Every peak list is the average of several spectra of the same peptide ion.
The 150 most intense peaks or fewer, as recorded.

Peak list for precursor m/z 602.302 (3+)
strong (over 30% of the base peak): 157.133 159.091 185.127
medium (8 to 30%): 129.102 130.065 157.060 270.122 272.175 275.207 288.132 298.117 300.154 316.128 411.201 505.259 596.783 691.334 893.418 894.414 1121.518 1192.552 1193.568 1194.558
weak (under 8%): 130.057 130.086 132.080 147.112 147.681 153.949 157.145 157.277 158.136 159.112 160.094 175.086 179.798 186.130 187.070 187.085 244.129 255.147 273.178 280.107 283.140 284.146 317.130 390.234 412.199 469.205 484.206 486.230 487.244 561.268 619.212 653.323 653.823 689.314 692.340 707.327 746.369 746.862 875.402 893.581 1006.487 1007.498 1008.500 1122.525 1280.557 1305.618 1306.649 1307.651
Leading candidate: ALEWLADIW[Oxidation]WDDKK
ID confidence: 0.55
Next best: ALEWLADIWW[Oxidation]DDKK (0.45)
Fragment annotation, taking the likeliest candidate: 129.102 (y_1-H2O); 130.086 (y_1-NH3); 147.112 (y_1); 157.133 (a_2); 158.136 (a_2 iso1); 159.091 (Imm-W); 160.094 (Imm-W iso1); 185.127 (b_2); 186.130 (b_2 iso1); 187.070 (int. AD); 244.129 (y_4-H2O 2+); 275.207 (y_2); 288.132 (int. EW-CO); 298.117 (int. EW-H2O); 300.154 (int. LAD); 316.128 (int. EW); 317.130 (int. EW iso1); 390.234 (y_3); 486.230 (int. WLAD); 487.244 (y_4-H2O); 505.259 (y_4); 561.268 (y_8 2+); 596.783 (y_9 2+); 619.212 (int. W[Oxidation]WDD); 653.323 (y_10 2+); 653.823 (y_10 2+ iso1); 691.334 (y_5); 692.340 (y_5 iso1); 746.369 (y_11 2+); 746.862 (y_11 2+ iso1); 875.402 (y_6-H2O); 893.418 (y_6); 894.414 (y_6 iso1); 1006.487 (y_7); 1007.498 (y_7 iso1); 1008.500 (y_7 iso2); 1121.518 (y_8); 1122.525 (y_8 iso1); 1192.552 (y_9); 1193.568 (y_9 iso1); 1194.558 (y_9 iso2); 1305.618 (y_10)

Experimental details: Ions fragmented via HCD.